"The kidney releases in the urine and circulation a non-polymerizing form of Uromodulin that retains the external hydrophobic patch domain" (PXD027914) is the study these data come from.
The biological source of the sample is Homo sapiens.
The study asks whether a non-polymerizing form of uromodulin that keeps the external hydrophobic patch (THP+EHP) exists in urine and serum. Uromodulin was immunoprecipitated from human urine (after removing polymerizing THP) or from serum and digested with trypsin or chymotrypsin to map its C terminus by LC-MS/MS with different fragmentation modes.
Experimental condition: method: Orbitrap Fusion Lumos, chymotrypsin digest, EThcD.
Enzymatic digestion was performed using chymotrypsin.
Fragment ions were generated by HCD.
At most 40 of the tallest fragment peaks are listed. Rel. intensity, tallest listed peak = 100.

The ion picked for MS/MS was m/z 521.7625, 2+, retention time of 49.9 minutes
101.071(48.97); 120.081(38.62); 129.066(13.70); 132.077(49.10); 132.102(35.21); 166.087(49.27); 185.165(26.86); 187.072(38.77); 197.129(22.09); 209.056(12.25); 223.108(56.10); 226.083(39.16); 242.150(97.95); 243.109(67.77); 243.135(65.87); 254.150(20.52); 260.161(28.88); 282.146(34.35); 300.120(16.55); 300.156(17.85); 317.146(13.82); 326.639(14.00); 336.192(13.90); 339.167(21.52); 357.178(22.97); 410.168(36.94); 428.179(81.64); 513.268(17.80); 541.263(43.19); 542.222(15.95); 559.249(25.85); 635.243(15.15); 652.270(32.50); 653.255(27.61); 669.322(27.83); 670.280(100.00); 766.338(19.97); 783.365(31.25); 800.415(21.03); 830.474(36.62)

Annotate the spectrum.
mz,ion
132.102,y_1 +L
260.161,y_2 +Q
800.415,y_7
243.109,b_2 +NQ
542.222,b_5 +PDS
670.280,b_6 +Q
783.365,b_7 +L
242.150,y_2-H2O
243.135,y_2-NH3
226.083,b_2-NH3
652.270,b_6-H2O
653.255,b_6-NH3
766.338,b_7-NH3
300.120,int(PDS)
428.179,int(QPDS)
541.263,int(PDSQL)
669.322,int(PDSQLQ)
101.071,immonium Q

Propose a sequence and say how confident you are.
NQPDSQLQL
Estimated probability: 99%